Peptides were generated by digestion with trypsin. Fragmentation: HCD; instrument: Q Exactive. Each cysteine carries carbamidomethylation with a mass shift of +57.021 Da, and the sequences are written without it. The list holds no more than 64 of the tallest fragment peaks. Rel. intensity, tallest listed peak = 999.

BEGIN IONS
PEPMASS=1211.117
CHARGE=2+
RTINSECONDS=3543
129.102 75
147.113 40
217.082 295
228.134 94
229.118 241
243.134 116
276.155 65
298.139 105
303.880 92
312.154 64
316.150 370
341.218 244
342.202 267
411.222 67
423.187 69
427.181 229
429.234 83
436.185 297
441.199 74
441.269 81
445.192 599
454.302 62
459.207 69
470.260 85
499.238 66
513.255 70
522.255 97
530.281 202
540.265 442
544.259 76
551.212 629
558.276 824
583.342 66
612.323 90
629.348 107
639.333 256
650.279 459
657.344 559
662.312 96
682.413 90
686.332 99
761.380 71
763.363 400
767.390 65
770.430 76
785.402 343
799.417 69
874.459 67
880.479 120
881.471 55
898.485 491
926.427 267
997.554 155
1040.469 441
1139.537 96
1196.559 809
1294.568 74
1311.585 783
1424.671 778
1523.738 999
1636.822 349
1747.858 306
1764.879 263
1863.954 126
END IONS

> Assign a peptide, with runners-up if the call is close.
  SEVELVQIVIDGVNYLVDCEK - very high

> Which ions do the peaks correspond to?
147.11 → y1
276.16 → y2
436.19 → y3
551.21 → y4
650.28 → y5
763.36 → y6
926.43 → y7
1040.47 → y8
1139.54 → y9
1196.56 → y10
1311.59 → y11
1424.67 → y12
1523.74 → y13
1636.82 → y14
1764.88 → y15
1863.95 → y16
217.08 → b2
316.15 → b3
445.19 → b4
558.28 → b5
657.34 → b6
785.40 → b7
898.49 → b8
997.55 → b9
129.10 → y1-H2O
1294.57 → y11-NH3
1747.86 → y15-NH3
298.14 → b3-H2O
427.18 → b4-H2O
540.27 → b5-H2O
639.33 → b6-H2O
767.39 → b7-H2O
880.48 → b8-H2O
530.28 → a5
629.35 → a6
228.13 → VQ internal
229.12 → EV internal
243.13 → EL internal
341.22 → LVQ internal
342.20 → VEL internal
441.27 → VELV internal
454.30 → LVQI internal
470.26 → ELVQ internal

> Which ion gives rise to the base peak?
m/z 1523.738 is assigned as y13, that is, the last 13 residues (VIDGVNYLVDCEK), charge 1+.